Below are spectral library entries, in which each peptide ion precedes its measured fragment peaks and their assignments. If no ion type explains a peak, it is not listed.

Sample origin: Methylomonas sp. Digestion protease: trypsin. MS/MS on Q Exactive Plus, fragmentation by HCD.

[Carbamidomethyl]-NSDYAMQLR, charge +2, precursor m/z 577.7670
101.072   22% immonium Q; 136.076   67% immonium Y
144.077   29% a1+; 158.093   15% y1-NH3+
172.072   21% b1+; 175.119   67% y1+
231.110   16% a2+; 241.094   12% b2-H2O+
259.104   14% b2+; 271.177   11% y2-NH3+
288.203   21% y2+; 350.135   11% internal-DYA
357.105   15% b3-NH3+; 416.263   30% y3+
547.303   70% y4+; 618.340   100% y5+
781.403   85% y6+; 896.431   62% y7+
983.463   22% y8+
Certainty: probable

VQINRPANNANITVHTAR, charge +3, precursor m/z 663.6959
101.072   13% immonium Q; 110.072   30% immonium H
175.119   44% y1+; 200.139   21% a2+
211.107   37% b2-NH3+; 228.134   94% b2+
242.635   20% y4++; 347.204   25% y3+
484.263   49% y4+; 504.274   14% b9++
539.791   14% b10++; 583.332   38% y5+
611.368   14% b5+; 684.378   100% y6+
797.465   35% y7+; 816.427   15% y15-NH3++
824.935   25% y15++; 872.967   25% y16-NH3++
881.479   93% y16++; 893.496   17% b8+
911.505   52% y8+; 936.997   21% y17-NH3++
945.513   16% y17++; 1192.616   18% b11+
Certainty: confident